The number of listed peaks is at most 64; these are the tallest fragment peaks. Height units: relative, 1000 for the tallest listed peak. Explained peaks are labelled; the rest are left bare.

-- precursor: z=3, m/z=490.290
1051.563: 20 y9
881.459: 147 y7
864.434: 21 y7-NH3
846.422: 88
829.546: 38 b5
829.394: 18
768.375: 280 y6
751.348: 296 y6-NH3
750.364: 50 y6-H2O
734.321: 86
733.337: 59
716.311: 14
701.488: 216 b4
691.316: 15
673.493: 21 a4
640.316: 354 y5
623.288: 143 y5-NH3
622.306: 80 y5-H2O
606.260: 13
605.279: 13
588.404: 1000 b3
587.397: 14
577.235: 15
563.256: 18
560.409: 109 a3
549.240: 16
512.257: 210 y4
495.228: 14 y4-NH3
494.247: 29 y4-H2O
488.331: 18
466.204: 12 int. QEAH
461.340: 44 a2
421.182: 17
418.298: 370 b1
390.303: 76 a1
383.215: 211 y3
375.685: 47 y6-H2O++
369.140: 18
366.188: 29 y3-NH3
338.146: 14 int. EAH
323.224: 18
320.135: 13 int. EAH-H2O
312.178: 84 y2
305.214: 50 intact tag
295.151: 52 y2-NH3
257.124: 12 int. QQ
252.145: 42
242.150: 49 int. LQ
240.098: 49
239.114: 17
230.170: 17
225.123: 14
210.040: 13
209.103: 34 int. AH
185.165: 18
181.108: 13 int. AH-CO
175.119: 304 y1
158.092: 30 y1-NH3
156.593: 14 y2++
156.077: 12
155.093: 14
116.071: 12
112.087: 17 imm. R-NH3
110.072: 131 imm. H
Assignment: [TMTpro]-LAVLQQEAHR [99%]
PTMs: a TMTpro tag on the N-terminus; Molecular formula: C58[13C]7H110N18[15N]2O18; Share of listed intensity explained: 88%; Protein: Spectrin beta chain, erythrocytic-like (LOC103067093, A0A9F2WA83); Protein's organism: Python bivittatus; Neutral mass: 1467.848 Da; Order not shown by the fragments: A2-V3

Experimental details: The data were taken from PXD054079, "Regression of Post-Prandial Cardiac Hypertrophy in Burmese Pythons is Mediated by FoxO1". Sample species: Python bivittatus. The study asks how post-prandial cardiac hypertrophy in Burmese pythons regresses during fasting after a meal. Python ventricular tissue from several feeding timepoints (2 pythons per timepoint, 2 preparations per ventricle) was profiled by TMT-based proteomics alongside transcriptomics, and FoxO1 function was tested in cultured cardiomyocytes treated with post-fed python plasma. Experimental condition: material: heart ventricle tissue; mixed: pooled feeding timepoints (TMT multiplex). The protease used was trypsin. Instrument: Q Exactive HF-X. Fragment peaks have been charge-reduced to 1+ wherever their charge could be determined.